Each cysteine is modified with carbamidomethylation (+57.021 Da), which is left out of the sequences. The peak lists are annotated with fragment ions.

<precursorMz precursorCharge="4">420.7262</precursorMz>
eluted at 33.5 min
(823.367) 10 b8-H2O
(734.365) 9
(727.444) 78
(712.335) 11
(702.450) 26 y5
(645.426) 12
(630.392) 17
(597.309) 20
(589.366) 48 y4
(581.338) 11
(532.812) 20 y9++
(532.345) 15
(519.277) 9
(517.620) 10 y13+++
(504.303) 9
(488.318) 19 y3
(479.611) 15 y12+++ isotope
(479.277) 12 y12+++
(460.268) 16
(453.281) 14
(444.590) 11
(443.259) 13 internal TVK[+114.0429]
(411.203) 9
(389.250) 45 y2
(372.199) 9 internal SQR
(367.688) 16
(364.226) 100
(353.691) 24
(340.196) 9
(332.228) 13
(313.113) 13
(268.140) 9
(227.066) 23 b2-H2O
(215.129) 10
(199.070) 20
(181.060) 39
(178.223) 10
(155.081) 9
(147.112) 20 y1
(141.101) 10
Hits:
1) EDSQRPGAHLTVK[+114.0429]K (0.98)
Mods: a diglycine remnant of ubiquitin on K13
Elemental formula: C70H118N24O24
Monoisotopic mass: 1678.8751 Da
Precursor error: +0.4 ppm
Matched intensity: 34%
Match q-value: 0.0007

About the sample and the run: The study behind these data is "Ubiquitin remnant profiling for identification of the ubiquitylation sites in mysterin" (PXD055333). Species: Homo sapiens. Sample conditions: strain: HEK293T; material: cells; genotype: mysterin RING finger and RZ finger mutant (H4014N/H4509A) overexpression; extract: K-ε-GG ubiquitin remnant peptide enrichment. Protein cleavage by trypsin. The instrument was Orbitrap Fusion Lumos, and the fragmentation method was HCD.